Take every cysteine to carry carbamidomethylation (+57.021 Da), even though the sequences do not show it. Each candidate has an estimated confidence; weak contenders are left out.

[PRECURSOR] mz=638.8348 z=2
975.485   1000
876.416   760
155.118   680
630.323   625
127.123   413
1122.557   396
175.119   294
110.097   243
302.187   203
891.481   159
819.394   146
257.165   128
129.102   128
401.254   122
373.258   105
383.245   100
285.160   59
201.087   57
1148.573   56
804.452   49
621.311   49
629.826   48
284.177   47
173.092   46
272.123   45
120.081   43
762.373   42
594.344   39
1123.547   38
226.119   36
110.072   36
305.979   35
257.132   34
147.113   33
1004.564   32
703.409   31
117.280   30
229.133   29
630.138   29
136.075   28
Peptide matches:
* [Delta:H(2)C(2)]-KFVGGSGQVSER - 0.90
Calculated mass: 1275.6571 Da
Backbone bonds with an ion: 6 of 11
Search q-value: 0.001
Order not shown by the fragments: S6-E11
Fragment ions:
975.485   1000 y10
876.416   760 y9
155.118   680 b1
630.323   625 p-NH3++
127.123   413 a1
1122.557   396 y11
175.119   294 y1
110.097   243 ?
302.187   203 b2
891.481   159 ?
819.394   146 y8
257.165   128 ?
129.102   128 ?
401.254   122 b3
373.258   105 a3
383.245   100 b3-H2O
285.160   59 b2-NH3
201.087   57 ?
1148.573   56 ?
804.452   49 ?
621.311   49 ?
629.826   48 p-H2O++
284.177   47 b2-H2O
173.092   46 ?
272.123   45 ?
120.081   43 F immonium
762.373   42 y7
594.344   39 ?
1123.547   38 ?
226.119   36 ?
110.072   36 ?
305.979   35 ?
257.132   34 ?
147.113   33 ?
1004.564   32 ?
703.409   31 ?
117.280   30 ?
229.133   29 ?
630.138   29 ?
136.075   28 ?

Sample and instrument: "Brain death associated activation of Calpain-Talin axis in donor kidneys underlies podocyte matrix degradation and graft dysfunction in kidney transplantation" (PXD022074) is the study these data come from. Taxonomy: Homo sapiens. Proteins were digested with trypsin. Source instrument: Q Exactive HF.